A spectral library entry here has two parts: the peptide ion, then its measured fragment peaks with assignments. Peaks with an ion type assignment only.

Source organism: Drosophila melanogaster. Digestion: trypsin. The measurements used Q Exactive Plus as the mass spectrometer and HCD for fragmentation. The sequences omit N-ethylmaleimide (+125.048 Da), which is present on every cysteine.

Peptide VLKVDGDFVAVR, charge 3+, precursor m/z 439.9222
345.225	999 [y3]
120.081	843 [imm(F)]
444.293	472 [y4]
175.119	326 [y1]
727.398	245 [b7]
185.165	175 [a2]
553.303	149 [y10^2]
274.187	148 [y2]
874.466	139 [b8]
591.363	122 [y5]
977.504	109 [y9]
143.118	99 [VA-CO internal]
878.435	81 [y8]
171.113	71 [VA internal]
242.186	70 [LK internal]
213.160	64 [b2]
609.845	54 [y11^2]
257.161	49 [y2-NH3]
763.409	40 [y7]
222.650	40 [y4^2]
709.388	35 [b7-H2O]
158.093	33 [y1-NH3]
343.198	31 [KVD internal]
341.254	30 [b3]
Est. probability: 0.99

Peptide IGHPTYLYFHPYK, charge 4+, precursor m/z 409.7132
195.088	999 [GH internal]
136.076	794 [imm(Y)]
120.081	530 [imm(F)]
407.229	483 [y3]
167.093	395 [GH-CO internal]
854.418	388 [y6]
129.103	355 [y1-H2O]
664.838	282 [y10^2]
147.113	238 [y1]
691.357	180 [y5]
344.161	175 [PTY-H2O internal]
171.113	174 [b2]
1130.565	163 [y8]
526.277	160 [y4-H2O]
130.086	160 [y1-NH3]
669.335	158 [b6]
967.503	148 [y7]
508.255	134 [y12^3]
362.171	129 [PTY internal]
448.199	125 [YFH internal]
308.171	122 [b3]
544.289	122 [y4]
346.182	118 [y5^2]
199.108	114 [PT internal]
1231.615	112 [y9]
443.562	108 [y10^3]
310.176	100 [y2]
233.129	98 [PY-CO internal]
235.119	89 [HP internal]
181.097	87 [PT-H2O internal]
204.119	78 [y3^2]
427.714	77 [y6^2]
285.135	72 [FH internal]
616.310	66 [y9^2]
261.124	64 [PY internal]
Est. probability: 0.99

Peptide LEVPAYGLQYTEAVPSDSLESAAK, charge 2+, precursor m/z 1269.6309
1004.489	999 [y10]
1099.037	305 [y21^2]
1404.686	199 [y14]
1567.751	184 [y15]
1865.912	153 [y18]
1103.558	140 [y11]
1174.595	127 [y12]
1695.806	112 [y16]
1303.639	107 [y13]
630.325	107 [PAYGLQ internal]
243.134	96 [b2]
1534.783	76 [b14]
502.266	71 [PAYGL internal]
1148.571	67 [y22^2]
673.357	67 [b6]
1678.785	66 [y16-NH3]
1435.711	64 [b13]
971.522	64 [b9]
843.461	59 [b8]
705.377	57 [y7]
1134.584	57 [b10]
376.219	54 [y4]
332.160	53 [PAY internal]
1808.902	50 [y17]
1090.030	42 [y21-H2O^2]
2197.070	39 [y21]
2028.990	36 [y19]
730.376	35 [b7]
342.203	34 [b3]
505.262	32 [y5]
389.182	32 [PAYG internal]
986.479	29 [y10-H2O]
629.279	29 [PSDSLE internal]
218.150	29 [y2]
510.293	24 [b5]
907.436	24 [y9]
1235.629	23 [b11]
815.466	21 [a8]
1364.678	20 [b12]
462.234	19 [YGLQ internal]
645.361	18 [a6]
Est. probability: 0.99

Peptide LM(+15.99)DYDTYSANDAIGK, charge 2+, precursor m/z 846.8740
775.395	999 [y8]
1432.626	937 [y13]
1154.531	910 [y11]
261.127	893 [b2]
376.154	876 [b3]
204.135	825 [y2]
938.458	754 [y9]
1039.507	696 [y10]
511.221	402 [a4]
1317.593	392 [y12]
197.128	354 [b2-CH4SO]
129.103	320 [y1-H2O]
263.070	316 [M(+15.99)D internal]
617.325	311 [y6]
688.365	308 [y7]
814.874	283 [precursor-CH4SO^2]
317.218	281 [y3]
388.256	273 [y4]
426.133	225 [M(+15.99)DY internal]
503.283	205 [y5]
654.245	198 [b5]
186.124	189 [y2-H2O]
312.156	182 [b3-CH4SO]
539.219	178 [b4]
147.113	166 [y1]
755.293	159 [b6]
541.161	159 [M(+15.99)DYD internal]
136.076	158 [imm(Y)]
1136.524	142 [y11-H2O]
1414.615	133 [y13-H2O]
130.086	130 [y1-NH3]
590.249	107 [b5-CH4SO]
243.113	87 [b2-H2O]
1137.509	77 [y11-NH3]
Est. probability: 0.99